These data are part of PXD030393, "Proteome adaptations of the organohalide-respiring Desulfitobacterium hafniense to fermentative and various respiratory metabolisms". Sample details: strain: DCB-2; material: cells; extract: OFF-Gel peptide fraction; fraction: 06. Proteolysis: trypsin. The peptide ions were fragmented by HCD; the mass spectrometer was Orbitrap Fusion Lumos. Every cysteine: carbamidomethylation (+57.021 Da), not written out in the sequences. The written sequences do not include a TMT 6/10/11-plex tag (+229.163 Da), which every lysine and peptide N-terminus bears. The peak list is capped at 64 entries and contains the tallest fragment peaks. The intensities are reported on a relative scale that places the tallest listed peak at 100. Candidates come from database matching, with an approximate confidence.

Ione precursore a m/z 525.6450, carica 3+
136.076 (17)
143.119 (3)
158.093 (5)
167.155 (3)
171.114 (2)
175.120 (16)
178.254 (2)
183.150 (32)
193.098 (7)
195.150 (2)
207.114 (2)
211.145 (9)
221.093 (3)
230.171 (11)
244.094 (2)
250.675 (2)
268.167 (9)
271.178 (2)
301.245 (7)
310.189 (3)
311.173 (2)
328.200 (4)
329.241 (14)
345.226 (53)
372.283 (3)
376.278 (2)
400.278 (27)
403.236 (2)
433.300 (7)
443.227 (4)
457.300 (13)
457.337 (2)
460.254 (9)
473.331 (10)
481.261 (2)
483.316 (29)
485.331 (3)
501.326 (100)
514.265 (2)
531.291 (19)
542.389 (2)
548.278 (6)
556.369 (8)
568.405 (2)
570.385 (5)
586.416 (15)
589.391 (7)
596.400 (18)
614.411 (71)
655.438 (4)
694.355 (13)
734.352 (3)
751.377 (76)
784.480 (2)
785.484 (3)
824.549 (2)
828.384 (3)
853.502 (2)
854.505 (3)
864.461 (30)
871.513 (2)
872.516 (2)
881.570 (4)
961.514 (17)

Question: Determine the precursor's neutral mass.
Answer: 1573.913 Da, calculated as (m/z − 1.00728) × 3.

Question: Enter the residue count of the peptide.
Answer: 13 residues long.

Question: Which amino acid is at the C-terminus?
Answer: Arginine (R)

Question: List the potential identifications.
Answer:
1. VATIPLGYADGLR	99%

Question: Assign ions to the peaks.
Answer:
  136.076 immonium Y
  143.119 int LG-CO
  158.093 y(1)-NH3
  171.114 int LG
  175.120 y(1)
  183.150 int IP-CO
  193.098 int GY-CO
  211.145 int IP
  221.093 int GY
  230.171 whole tag
  244.094 int ADG
  268.167 int PLG
  271.178 y(2)-NH3
  301.245 a(1)
  328.200 y(3)-NH3
  329.241 b(1)
  345.226 y(3)
  372.283 a(2)
  400.278 b(2)
  443.227 y(4)-NH3
  460.254 y(4)
  473.331 a(3)
  481.261 y(9) 2+
  483.316 b(3)-H2O
  501.326 b(3)
  514.265 y(5)-NH3
  531.291 y(5)
  586.416 a(4)
  596.400 b(4)-H2O
  614.411 b(4)
  694.355 y(6)
  734.352 y(7)-NH3
  751.377 y(7)
  824.549 b(6)
  864.461 y(8)
  881.570 b(7)
  961.514 y(9)
Likely also present: LAAAVESIGVGK, charge 3, m/z 525.00; its peaks: y(1) 376.278, y(2) 433.300, b(3) 485.331, b(4) 556.369, y(4) 589.391, b(5) 655.438, b(6) 784.480, b(7) 871.513